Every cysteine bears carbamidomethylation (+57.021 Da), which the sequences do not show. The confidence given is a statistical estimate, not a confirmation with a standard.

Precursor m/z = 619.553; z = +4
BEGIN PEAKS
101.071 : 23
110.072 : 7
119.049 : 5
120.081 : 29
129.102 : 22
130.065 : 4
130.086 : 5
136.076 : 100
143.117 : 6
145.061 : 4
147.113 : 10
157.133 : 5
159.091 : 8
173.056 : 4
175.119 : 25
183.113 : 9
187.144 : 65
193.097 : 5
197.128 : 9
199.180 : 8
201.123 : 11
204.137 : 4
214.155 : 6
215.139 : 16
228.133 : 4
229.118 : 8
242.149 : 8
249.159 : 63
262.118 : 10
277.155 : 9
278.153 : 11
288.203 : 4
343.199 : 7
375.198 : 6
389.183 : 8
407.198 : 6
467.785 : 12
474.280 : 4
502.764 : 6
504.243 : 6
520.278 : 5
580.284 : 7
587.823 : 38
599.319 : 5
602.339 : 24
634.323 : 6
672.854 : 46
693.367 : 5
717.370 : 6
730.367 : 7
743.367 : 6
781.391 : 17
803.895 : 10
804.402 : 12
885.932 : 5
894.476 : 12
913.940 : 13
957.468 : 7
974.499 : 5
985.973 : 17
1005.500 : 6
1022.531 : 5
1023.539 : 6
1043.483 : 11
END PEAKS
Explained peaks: 175.119 [y1] | 288.203 [y2] | 474.280 [y3] | 602.339 [y4] | 717.370 [y5] | 974.499 [y7] | 672.854 [y10++] | 730.367 [y11++] | 803.895 [y12++] | 913.940 [y14++] | 957.468 [y15++] | 985.973 [y16++] | 1043.483 [y17++] | 277.155 [b2] | 249.159 [a2] | 145.061 [internal GS] | 173.056 [internal DG] | 201.123 [internal LD-CO] | 229.118 [internal LD] | 101.071 [immonium Q] | 120.081 [immonium F] | 136.076 [immonium Y] | 159.091 [immonium W] | 804.402 [y12++ isotope]
Leading candidate: YILDGSGYFDVRDKEDQWIR (confidence 99%)
PTMs: none; Matched intensity: 53%; Taxon: Homo sapiens; Observed mass: 2474.183 Da; Order not shown by the fragments: Y1-I2, G7-Y8, V11-D13, K14-E15

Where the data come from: The sample comes from Homo sapiens. Conditions of this sample: material: primary fibroblasts; treatment: untreated control; extract: cytoplasmic fraction; method: LC-MS/MS data-dependent, Q Exactive, label-free. Digest: trypsin. MS/MS fragmentation: HCD.